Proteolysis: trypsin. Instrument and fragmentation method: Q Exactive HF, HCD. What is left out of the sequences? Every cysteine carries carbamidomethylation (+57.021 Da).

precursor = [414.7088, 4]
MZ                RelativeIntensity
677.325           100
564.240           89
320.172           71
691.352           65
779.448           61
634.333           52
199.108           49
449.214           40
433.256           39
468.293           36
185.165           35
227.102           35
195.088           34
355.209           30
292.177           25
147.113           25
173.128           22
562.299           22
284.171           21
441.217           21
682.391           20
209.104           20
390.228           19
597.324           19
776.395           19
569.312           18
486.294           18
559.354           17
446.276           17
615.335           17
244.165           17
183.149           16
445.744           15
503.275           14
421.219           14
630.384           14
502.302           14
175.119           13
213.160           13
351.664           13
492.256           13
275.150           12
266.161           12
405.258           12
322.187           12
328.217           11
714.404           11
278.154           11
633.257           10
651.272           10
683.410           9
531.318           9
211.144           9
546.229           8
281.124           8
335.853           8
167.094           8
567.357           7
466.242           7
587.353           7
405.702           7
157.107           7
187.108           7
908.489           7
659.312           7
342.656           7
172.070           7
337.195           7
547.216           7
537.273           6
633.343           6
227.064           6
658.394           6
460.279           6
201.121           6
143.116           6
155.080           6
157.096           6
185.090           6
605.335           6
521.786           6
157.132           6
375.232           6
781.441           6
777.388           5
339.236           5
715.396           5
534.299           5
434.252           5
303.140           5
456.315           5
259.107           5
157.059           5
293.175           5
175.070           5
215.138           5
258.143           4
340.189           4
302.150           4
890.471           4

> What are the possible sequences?
1. RYEDSPEPIKYMK	0.99

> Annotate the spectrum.
147.113: y1
278.154: y2
292.177: a2
320.172: b2
335.853: y8^3+
340.189: internal EPI
390.228: y6^2+
421.219: a3
441.217: y3
445.744: y7-18^2+
449.214: b3
502.302: internal PIKY
503.275: y8^2+
546.229: b4-18
547.216: b4-17
564.240: b4
569.312: y4
633.257: b5-18
633.343: internal PIKYM
651.272: b5
682.391: y5
779.448: y6
908.489: y7

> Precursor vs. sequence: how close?
Using the theoretical m/z of 414.7079, one obtains an error of +2.2 ppm.